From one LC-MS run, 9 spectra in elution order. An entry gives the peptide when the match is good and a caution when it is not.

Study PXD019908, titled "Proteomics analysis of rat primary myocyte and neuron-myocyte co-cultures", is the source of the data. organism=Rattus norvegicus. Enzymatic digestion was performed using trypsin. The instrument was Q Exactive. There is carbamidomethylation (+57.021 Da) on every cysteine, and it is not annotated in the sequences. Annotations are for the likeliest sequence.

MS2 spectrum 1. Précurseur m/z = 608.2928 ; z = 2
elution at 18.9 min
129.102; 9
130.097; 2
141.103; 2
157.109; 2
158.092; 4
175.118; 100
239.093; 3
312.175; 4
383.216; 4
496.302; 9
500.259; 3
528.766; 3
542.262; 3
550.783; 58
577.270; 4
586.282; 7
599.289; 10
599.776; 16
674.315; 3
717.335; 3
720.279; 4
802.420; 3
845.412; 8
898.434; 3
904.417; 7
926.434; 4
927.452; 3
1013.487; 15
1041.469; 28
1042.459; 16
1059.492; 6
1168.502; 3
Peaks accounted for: no assignments
Candidate peptides: none found

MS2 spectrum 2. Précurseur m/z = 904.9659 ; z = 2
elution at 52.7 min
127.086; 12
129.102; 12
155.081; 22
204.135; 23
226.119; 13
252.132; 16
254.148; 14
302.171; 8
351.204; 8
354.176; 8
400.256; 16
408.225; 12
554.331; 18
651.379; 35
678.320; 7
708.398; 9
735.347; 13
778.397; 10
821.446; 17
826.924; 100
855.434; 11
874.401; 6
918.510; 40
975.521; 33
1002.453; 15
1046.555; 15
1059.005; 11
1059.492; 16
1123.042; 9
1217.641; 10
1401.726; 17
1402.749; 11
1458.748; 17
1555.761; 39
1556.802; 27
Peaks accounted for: 204.135 y2 +GK, 400.256 y4 +PV, 554.331 y6 +PG, 651.379 y7 +P, 708.398 y8 +G, 821.446 y9 +P(ox), 918.510 y10 +P, 975.521 y11 +G, 1046.555 y12 +A, 1217.641 y14 +GN, 1401.726 y16 +PS, 1458.748 y17 +G, 1555.761 y18 +P, 778.397 y18^2+, 826.924 y19^2+ +P, 855.434 y20^2+ +G, 254.148 b3 +VGP, 351.204 b4 +P, 408.225 b5 +G, 874.401 b11-17, 129.102 a2, 127.086 int(GP-28), 155.081 int(GP), 226.119 int(AGP), 252.132 int(GPP)
Candidate peptides:
1. VGPPGPSGNAGPP(ox)GPPGPVGK	0.90
Theoretical neutral mass: 1807.9217 Da

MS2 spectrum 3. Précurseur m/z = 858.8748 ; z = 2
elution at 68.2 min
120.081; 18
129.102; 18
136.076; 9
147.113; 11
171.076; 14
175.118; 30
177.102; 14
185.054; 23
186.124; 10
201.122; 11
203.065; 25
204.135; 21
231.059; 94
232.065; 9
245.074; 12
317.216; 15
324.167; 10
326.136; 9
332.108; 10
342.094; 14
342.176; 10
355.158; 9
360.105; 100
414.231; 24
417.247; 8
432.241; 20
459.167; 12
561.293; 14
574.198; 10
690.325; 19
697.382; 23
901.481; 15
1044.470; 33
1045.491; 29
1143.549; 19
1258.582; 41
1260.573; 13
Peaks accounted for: 147.113 y1 +K, 204.135 y2 +G, 317.216 y3 +L, 432.241 y4 +D, 561.293 y5 +E, 690.325 y6 +E, 1044.470 y10, 1143.549 y11 +V, 1258.582 y12 +D, 231.059 b2 +DD, 360.105 b3 +E, 459.167 b4 +V, 574.198 b5 +D, 129.102 y1-18, 186.124 y2-18, 414.231 y4-18, 342.094 b3-18, 203.065 a2, 332.108 a3, 201.122 int(TV), 245.074 int(DE), 355.158 int(VD(-h2o)GT), 232.065 b2 iso1
Candidate peptides:
1. DDEVDVD(-h2o)GTVEEDLGK	0.80
2. DDEVDVDGT(-h2o)VEEDLGK	0.05

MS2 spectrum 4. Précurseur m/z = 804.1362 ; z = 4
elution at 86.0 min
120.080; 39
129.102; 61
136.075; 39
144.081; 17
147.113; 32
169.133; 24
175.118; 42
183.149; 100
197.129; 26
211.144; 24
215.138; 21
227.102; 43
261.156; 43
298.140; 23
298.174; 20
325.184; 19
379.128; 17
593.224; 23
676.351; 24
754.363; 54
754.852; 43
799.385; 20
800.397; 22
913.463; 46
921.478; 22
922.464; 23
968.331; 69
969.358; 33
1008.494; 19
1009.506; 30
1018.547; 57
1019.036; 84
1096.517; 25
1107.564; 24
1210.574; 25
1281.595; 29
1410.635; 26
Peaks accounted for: 147.113 y1 +K, 261.156 y2 +N, 913.463 y8, 1107.564 y10 +GH, 1018.547 y19^2+, 379.128 b4, 593.224 b6 +VD, 968.331 b9 +CTN, 129.102 y1-18, 136.075 imm. Y
Candidate peptides:
1. SSGM(ox)VDCTNPLPIGGLSYIQGHTDSHLVNK	0.90
Theoretical neutral mass: 3212.5230 Da
Peptide ends: one end was not made by the enzyme

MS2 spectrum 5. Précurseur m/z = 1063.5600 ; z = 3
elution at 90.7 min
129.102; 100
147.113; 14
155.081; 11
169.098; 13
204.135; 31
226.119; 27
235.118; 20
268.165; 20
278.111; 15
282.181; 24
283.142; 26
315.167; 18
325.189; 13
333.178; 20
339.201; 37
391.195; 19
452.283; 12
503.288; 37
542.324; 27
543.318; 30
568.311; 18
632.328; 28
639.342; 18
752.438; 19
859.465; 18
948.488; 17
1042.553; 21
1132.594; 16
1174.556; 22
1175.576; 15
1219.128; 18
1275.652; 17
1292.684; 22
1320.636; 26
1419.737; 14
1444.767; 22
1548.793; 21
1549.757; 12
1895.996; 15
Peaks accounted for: 147.113 y1 +K, 204.135 y2 +G, 333.178 y3 +E, 503.288 y5 +GL, 632.328 y6 +E, 859.465 y8 +NI, 1132.594 y11 +SSV, 1419.737 y14 +VST, 1548.793 y15 +E, 1895.996 y18 +PHL, 948.488 y18^2+, 568.311 b6, 639.342 b7 +A, 752.438 b8 +I, 1292.684 b14, 129.102 y1-18, 315.167 y3-18, 283.142 b3-18, 1275.652 b14-17, 155.081 int(PG), 169.098 int(AP), 235.118 int(PH), 268.165 int(PGL), 339.201 int(PGLA)
Candidate peptides:
1. GDKPGLAIGGNIQAPHLEVSTSSVNIEGLEGK isolated at M+1	0.40
2. GDKPGLAIGGN(deam)IQAPHLEVSTSSVNIEGLEGK	0.35
3. GDKPGLAIGGNIQ(deam)APHLEVSTSSVNIEGLEGK	0.10

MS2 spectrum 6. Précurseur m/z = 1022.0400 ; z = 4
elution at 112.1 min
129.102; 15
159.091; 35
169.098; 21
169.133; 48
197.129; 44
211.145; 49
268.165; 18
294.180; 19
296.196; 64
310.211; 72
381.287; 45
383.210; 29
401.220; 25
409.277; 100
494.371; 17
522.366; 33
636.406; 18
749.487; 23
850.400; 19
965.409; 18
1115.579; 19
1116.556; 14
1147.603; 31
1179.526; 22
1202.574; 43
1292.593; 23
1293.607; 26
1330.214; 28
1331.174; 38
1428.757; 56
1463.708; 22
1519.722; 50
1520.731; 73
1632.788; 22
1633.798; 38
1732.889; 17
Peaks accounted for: 294.180 y2 +FK, 1147.603 y10, 383.210 y10^3+, 1330.214 y23^2+, 401.220 b3 +ITW, 1115.579 b10, 129.102 y1-18, 197.129 b2-18, 159.091 imm. W
Candidate peptides:
1. ITWLAETTQALPVPAVCVTYEHLITKPVLGKDEDFK isolated at M+2	0.55

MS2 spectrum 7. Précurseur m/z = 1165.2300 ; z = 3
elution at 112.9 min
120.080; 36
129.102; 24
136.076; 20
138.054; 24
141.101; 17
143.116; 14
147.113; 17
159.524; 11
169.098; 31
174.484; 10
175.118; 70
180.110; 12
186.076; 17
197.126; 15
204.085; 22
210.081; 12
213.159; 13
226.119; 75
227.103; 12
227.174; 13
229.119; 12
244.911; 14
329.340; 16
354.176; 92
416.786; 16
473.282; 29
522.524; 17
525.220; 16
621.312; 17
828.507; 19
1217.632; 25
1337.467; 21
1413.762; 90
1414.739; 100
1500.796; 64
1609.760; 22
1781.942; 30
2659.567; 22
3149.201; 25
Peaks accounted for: 175.118 y1 +R, 473.282 y4 +NAL, 828.507 y7 +ILE, 1217.632 y10 +TQC, 1413.762 y12 +PV, 1500.796 y13 +S, 1781.942 y16 +PAL, 525.220 b5-17, 354.176 int(PQQ), 136.076 imm. Y
Candidate peptides:
1. GENQLYCYEVTPQQPALSPVTQCILENALR isolated at M+2	0.25
2. GEN(deam)QLYCYEVTPQQPALSPVTQCILENALR isolated at M+1	0.20

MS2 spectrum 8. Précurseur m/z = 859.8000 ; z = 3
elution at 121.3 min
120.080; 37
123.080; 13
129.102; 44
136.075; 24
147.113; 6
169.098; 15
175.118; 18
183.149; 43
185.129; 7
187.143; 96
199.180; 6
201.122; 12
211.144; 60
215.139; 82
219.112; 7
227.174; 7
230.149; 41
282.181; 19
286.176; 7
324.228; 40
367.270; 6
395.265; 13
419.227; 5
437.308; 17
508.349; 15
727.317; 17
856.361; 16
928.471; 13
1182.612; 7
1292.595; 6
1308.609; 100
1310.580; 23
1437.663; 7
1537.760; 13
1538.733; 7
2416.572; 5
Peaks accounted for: 175.118 y1 +R, 727.317 y6, 856.361 y7 +E, 1308.609 y12, 1537.760 y14 +TK, 215.139 b2 +TL, 286.176 b3 +A, 187.143 a2, 169.098 int(AP), 183.149 int(PL-28), 185.129 int(LA), 199.180 int(LL-28), 201.122 int(VT), 211.144 int(PL), 219.112 int(AF), 227.174 int(LL), 230.149 int(TK), 282.181 int(LAP), 324.228 int(PLL), 395.265 int(LAPL), 419.227 int(AFVT), 508.349 int(PLLLA), 120.080 imm. F
Candidate peptides:
1. TLAPLLLAFVTKPNGALESCSFAR isolated at M+1	0.90
Theoretical neutral mass: 2575.3832 Da

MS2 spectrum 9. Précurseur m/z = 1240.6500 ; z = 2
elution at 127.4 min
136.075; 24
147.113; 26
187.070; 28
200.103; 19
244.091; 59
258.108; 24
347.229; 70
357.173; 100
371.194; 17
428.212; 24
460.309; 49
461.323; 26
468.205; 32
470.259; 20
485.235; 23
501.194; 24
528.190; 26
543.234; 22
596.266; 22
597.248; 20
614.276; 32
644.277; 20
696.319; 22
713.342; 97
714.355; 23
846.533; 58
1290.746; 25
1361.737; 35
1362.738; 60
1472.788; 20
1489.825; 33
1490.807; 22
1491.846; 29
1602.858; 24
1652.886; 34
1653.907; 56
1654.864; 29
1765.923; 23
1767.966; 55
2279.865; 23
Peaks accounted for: 147.113 y1 +K, 347.229 y3 +TV, 460.309 y4 +L, 846.533 y8, 1361.737 y13, 1489.825 y14 +Q, 1652.886 y15 +Y, 1765.923 y16 +L, 357.173 b3 +LDQ, 428.212 b4 +A, 485.235 b5 +G, 614.276 b6 +E, 713.342 b7 +V, 1472.788 y14-17, 468.205 b5-17, 596.266 b6-18, 597.248 b6-17, 696.319 b7-17, 187.070 int(GE), 200.103 int(QA), 244.091 int(DQ), 258.108 int(AGE), 136.075 imm. Y, 1362.738 y13 iso1
Candidate peptides:
1. LDQAGEVLYQACNAVTTAILTVK isolated at M+2	0.99
Theoretical neutral mass: 2477.2836 Da